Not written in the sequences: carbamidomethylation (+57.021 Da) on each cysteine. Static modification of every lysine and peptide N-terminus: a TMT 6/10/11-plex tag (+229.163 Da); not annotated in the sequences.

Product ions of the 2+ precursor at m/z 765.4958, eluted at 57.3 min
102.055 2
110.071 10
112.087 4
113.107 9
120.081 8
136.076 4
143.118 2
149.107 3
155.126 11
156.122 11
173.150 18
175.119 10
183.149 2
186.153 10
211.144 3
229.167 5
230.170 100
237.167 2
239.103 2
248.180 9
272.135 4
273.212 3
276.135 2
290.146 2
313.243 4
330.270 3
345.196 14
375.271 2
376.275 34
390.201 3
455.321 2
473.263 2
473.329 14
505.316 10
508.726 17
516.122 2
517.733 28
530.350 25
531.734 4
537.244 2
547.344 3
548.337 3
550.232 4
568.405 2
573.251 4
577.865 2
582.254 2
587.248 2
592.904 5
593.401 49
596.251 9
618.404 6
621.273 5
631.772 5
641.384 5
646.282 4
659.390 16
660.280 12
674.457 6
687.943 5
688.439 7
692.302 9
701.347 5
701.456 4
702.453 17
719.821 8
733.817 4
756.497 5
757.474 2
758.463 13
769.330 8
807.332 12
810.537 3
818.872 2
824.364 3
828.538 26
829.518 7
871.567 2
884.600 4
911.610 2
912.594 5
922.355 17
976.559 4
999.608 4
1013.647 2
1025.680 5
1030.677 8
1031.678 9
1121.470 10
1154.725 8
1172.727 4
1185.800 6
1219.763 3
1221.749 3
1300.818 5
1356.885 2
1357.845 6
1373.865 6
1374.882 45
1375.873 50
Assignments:
  102.055 imm. E
  230.170 tag ion
  345.196 b1
  376.275 y1
  505.316 y2
  568.405 KLP internal
  577.865 b6²⁺
  593.401 y6²⁺
  618.404 y3
  674.457 a2
  702.453 b2
  756.497 prec-H2O²⁺
  810.537 y5-H2O
  828.538 y5
  884.600 a4
  912.594 b4
  1025.680 b5
  1154.725 b6
  1185.800 y6
Call: DKLPLEK
Probability: 0.85
Chemical formula: C62[13C]12H127N12[15N]3O18
Precursor error: -1.7 ppm
Matched intensity: 34%
Backbone bonds with an ion: 5 of 6
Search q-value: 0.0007
Observed mass: 1528.977 Da
Stretches of unproven order: L3-P4

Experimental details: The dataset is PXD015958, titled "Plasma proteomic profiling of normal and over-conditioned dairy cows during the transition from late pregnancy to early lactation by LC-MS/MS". The biological material was derived from Bos taurus. Conditions of this sample: strain: Holstein; material: blood plasma. The protein sample was treated with trypsin for digestion. Tandem mass spectra were obtained on Q Exactive Plus.